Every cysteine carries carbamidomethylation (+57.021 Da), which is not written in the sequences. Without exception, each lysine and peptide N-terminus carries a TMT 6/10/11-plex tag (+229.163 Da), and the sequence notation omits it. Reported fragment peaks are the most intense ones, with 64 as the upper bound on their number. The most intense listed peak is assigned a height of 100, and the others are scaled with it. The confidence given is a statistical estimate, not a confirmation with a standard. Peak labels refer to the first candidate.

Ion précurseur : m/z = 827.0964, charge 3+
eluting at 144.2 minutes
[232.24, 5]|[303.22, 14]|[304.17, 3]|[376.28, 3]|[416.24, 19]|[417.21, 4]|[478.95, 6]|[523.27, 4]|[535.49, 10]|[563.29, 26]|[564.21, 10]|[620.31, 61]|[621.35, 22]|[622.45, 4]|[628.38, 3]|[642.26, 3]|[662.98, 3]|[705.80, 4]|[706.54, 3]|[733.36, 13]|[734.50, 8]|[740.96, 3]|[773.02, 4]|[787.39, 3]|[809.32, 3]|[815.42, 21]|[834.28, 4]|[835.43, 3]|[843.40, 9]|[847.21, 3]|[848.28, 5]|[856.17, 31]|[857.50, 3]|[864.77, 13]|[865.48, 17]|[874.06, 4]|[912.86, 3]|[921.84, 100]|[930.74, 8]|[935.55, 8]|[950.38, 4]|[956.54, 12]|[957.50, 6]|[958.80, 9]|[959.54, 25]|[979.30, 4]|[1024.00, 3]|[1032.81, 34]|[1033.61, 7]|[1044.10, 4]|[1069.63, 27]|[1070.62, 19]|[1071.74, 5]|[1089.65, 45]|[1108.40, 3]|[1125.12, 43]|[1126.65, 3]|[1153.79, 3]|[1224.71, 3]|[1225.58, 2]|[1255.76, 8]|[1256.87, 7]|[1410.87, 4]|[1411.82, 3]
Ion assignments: y2 (232.24) | y3 (303.22) | y4 (416.24) | y4 M+1 (417.21) | b7^2 (535.49) | y5 (563.29) | y5 M+1 (564.21) | y6 (620.31) | y6 M+1 (621.35) | y13^2 (705.80) | y7 (733.36) | y7 M+1 (734.50) | b11^2 (773.02) | a5 (815.42) | b5 (843.40) | b13^2 (874.06) | b14-18^2 (921.84) | b14^2 (930.74) | y9 (935.55) | b6 (956.54) | b6 M+1 (957.50) | b15^2 (958.80) | b16^2 (1032.81) | b7 (1069.63) | b7 M+1 (1070.62) | b8 (1126.65) | y11 (1224.71) | y11 M+1 (1225.58) | b9 (1255.76) | b9 M+1 (1256.87)
Proposed sequence: LDQQELIGECETTLGFIAGR (0.99)
Modifications: only the fixed ones | Theoretical neutral mass: 2478.2627 Da | Precursor error: +1.9 ppm | Share of listed intensity explained: 64% | Bond coverage: 12 of 19 | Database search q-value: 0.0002 | Precursor neutral mass: 2478.267 Da | Order taken from the database: L1-E5, C10-E11, G19-R20

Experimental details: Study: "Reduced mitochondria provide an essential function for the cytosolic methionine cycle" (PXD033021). organism=Paratrimastix pyriformis. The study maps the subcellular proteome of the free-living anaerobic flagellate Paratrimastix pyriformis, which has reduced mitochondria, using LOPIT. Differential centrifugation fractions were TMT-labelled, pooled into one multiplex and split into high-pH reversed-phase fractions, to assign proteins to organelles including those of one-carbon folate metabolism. Recorded for this sample: material: cells; tmt channels: differential centrifugation subcellular fractions (LOPIT). The sample was digested using trypsin. The measurements used Orbitrap Fusion as the mass spectrometer and CID for fragmentation. Fragment tolerance: 0.5 m/z.